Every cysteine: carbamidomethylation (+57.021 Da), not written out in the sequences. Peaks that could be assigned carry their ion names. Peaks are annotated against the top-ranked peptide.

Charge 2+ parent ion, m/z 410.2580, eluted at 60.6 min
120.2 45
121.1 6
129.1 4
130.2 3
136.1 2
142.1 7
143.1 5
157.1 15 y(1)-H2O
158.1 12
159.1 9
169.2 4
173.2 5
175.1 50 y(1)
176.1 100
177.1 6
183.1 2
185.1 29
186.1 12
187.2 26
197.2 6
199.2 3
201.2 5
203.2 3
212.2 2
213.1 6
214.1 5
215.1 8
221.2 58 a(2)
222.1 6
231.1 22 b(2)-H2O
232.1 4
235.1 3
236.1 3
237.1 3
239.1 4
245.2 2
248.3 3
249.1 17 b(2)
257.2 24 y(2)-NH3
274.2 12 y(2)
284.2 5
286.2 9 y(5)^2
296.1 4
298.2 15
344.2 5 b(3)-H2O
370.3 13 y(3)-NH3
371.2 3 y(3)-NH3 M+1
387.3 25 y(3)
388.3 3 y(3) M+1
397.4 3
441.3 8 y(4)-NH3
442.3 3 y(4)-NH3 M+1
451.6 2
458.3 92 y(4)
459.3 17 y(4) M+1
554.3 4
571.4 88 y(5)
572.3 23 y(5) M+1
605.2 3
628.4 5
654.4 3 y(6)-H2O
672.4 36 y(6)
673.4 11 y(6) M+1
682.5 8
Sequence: FTIALVR
Probability: 99%
Other contenders: none
Precursor error: +0.0 ppm
Backbone bonds with an ion: 6 of 6
Protein: Ribonuclease J (rnj, A0QVT2)
Protein positions: 107-113
Order taken from the database: none

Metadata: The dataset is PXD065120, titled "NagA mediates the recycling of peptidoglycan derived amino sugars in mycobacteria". The biological source of the sample is Mycolicibacterium smegmatis. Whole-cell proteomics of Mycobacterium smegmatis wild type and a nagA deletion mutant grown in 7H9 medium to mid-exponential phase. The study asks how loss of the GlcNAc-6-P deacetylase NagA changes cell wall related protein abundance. The sample: material: whole cells; medium: Middlebrook 7H9; time: mid-exponential phase (OD600 0.8); genotype: nagA deletion mutant. The digestion used trypsin. The spectra were recorded on Orbitrap Fusion. Low-resolution MS/MS; allow 0.5 m/z on fragment masses.